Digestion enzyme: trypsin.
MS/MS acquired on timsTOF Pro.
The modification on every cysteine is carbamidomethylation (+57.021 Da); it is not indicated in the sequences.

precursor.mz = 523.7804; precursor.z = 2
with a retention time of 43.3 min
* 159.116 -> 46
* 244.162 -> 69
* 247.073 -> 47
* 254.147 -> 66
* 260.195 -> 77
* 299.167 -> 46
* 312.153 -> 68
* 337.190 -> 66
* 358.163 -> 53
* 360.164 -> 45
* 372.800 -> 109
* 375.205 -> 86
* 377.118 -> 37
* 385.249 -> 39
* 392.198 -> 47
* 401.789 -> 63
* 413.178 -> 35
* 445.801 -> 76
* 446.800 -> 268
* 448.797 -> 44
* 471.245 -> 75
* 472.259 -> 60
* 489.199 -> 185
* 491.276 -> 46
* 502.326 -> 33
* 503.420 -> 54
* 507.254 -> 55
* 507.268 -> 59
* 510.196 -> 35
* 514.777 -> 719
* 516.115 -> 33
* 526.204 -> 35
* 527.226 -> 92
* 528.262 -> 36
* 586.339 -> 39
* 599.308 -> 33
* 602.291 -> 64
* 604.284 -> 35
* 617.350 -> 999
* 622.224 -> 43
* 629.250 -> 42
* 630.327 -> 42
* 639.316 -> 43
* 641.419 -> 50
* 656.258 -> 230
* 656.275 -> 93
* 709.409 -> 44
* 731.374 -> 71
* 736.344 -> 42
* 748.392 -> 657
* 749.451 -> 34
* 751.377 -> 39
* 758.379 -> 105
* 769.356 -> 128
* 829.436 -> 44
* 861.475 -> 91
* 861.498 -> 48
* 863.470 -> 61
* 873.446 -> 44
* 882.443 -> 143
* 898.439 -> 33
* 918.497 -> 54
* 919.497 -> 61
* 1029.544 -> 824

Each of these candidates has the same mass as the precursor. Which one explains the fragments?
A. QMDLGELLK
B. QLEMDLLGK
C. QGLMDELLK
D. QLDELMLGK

Pick C, QGLMDELLK. A count of matched b and y ions gives 3 for A, 1 for B, 7 for C and 2 for D.

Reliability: 99%
Assigned peaks:
int(MD) 247.073
y2 260.195
b3 299.167
int(DEL) 358.163
int(DELL) 471.245
int(LMDE) 489.199
y4 502.326
precursor-H2O^2 514.777
b5-H2O 527.226
y5 617.350
b6-H2O 656.275
y6 748.392
b7-H2O 769.356
y7 861.475
b8-H2O 882.443
y8 918.497
y8 isotope 919.497